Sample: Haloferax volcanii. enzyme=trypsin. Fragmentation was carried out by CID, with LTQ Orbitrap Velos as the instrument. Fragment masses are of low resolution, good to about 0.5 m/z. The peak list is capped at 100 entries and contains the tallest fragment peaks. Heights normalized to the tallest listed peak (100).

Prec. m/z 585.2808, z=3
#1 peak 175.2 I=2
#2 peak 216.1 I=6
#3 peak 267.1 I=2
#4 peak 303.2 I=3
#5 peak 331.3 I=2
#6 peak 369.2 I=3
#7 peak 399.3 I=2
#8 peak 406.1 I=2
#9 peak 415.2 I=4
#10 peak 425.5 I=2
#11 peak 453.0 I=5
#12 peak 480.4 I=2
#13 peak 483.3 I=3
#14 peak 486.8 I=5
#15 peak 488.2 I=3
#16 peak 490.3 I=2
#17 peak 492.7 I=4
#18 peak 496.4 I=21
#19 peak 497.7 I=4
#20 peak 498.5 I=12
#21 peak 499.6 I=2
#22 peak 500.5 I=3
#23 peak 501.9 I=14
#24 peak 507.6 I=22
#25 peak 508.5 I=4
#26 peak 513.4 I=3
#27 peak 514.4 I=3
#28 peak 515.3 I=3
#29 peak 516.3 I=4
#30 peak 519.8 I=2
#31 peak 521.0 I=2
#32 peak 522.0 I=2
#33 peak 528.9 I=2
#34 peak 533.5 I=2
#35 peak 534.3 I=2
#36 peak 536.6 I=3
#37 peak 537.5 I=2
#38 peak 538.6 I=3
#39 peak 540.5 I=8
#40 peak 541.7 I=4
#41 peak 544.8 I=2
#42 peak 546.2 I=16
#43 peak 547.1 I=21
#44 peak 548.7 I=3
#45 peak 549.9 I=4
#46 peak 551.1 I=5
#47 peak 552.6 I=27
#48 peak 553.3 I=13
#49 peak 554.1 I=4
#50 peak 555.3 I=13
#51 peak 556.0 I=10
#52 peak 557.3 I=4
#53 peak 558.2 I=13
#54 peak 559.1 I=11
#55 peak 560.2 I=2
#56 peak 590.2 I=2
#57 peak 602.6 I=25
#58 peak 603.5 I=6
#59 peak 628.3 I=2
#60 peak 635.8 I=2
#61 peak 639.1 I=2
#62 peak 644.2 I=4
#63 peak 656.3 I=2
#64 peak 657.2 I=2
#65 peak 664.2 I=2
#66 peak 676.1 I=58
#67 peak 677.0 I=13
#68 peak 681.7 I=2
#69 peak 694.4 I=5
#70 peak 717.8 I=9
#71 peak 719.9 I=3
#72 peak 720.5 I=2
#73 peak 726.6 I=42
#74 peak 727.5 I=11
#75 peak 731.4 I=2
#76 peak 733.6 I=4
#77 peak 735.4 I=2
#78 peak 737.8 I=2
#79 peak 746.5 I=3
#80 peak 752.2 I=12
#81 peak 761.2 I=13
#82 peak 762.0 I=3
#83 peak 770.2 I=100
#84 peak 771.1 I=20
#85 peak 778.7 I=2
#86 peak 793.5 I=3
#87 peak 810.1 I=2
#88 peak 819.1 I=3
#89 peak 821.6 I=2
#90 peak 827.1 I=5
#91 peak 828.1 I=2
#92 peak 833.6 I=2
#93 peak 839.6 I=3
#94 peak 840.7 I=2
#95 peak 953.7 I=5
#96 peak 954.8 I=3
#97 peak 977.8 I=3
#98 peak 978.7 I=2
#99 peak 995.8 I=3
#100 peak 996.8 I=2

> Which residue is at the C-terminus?
Residue: arginine (R).

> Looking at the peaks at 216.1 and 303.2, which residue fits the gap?
The two peaks differ by 87.1; this matches serine (S), residue mass 87.0.

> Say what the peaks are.
175.2 [y1+] | 399.3 [y3+] | 514.4 [y4+] | 496.4 [y8++] | 552.6 [y9++] | 602.6 [y10++] | 676.1 [y11++] | 726.6 [y12++] | 770.2 [y13++] | 216.1 [b2+] | 303.2 [b3+] | 551.1 [b5+] | 717.8 [y12-NH3++ or y12-H2O++]

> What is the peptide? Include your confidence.
TNSTFVISSM[Oxidation]RDSHR
Estimated probability: 99%